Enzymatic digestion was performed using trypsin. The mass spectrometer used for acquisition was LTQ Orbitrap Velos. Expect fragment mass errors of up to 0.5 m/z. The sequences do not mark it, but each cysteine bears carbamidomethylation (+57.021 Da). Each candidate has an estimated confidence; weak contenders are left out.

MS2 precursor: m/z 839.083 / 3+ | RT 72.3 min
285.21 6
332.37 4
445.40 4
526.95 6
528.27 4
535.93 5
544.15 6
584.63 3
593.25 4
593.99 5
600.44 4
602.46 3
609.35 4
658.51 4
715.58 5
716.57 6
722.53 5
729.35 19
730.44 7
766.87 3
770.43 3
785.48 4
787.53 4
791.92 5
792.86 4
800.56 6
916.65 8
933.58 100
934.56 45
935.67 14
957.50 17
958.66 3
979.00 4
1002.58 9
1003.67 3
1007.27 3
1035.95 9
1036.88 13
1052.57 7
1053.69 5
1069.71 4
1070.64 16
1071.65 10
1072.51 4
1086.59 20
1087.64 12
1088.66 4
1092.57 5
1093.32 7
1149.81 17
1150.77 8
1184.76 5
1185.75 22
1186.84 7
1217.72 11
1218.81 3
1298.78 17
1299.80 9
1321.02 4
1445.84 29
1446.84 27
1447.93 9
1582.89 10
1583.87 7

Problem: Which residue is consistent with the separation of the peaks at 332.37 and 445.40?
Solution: A residue mass of 113.08, that of leucine or isoleucine (L/I), matches the observed gap of 113.03.

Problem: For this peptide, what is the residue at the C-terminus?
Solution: That is lysine (K).

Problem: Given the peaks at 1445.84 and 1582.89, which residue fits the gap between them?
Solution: The gap amounts to 137.05; the matching residue is histidine (H) at residue mass 137.06.

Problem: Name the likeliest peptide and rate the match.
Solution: RQEWEVEEVLFHPNYNLNAK
Reliability: 99%
Competing matches: n/a

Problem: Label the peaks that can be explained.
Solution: 285.21 [b2], 332.37 [y3], 445.40 [y4], 535.93 [y9²⁺], 600.44 [b4], 609.35 [y10²⁺], 715.58 [y12²⁺], 722.53 [y6], 729.35 [b5], 730.44 [b5 M+1], 791.92 [b12²⁺], 933.58 [y8], 934.56 [y8 M+1], 957.50 [b7], 979.00 [b15²⁺], 1035.95 [b16²⁺], 1052.57 [y9-H2O], 1070.64 [y9], 1071.65 [y9 M+1], 1086.59 [b8], 1087.64 [b8 M+1], 1092.57 [b17²⁺], 1149.81 [b18²⁺], 1185.75 [b9], 1186.84 [b9 M+1], 1217.72 [y10], 1218.81 [y10 M+1], 1298.78 [b10], 1299.80 [b10 M+1], 1445.84 [b11], 1446.84 [b11 M+1], 1582.89 [b12], 1583.87 [b12 M+1]

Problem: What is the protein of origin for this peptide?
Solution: Complement C2 (JEQ12_010483, A0A835ZVB8), residues 1130 to 1149 (not unique: other genes encoding it, 1).

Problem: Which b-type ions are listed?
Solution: b2, b4, b5, b7, b8, b9, b10, b11, b12, b15, b16, b17 and b18.